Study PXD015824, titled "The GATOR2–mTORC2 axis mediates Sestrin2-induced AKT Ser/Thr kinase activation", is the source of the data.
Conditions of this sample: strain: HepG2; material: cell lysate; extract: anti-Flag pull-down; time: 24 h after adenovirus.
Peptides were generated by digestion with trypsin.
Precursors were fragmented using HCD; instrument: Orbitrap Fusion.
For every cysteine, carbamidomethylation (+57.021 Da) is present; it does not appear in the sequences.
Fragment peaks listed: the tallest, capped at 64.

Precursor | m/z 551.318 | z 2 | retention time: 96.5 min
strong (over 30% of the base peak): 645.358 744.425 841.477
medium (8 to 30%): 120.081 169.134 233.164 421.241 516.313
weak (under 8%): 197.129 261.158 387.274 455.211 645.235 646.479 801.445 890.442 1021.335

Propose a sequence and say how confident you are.
1) FIPVEEVLR (prob. 99%)

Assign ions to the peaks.
immonium F = 120.081, internal PV-CO = 169.134, internal PV = 197.129, a2 = 233.164, b2 = 261.158, y3 = 387.274, y7²⁺ = 421.241, internal PVEE = 455.211, y4 = 516.313, y5 = 645.358, y6 = 744.425, y7 = 841.477

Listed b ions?
b2.

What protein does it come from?
Sestrin-2 (SESN2, P58004), residues 47 to 55.

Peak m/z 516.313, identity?
Peak m/z 516.313 -> y4: the last 4 residues (EVLR), charge 1+.

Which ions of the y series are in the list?
y3, y4, y5, y6 and y7.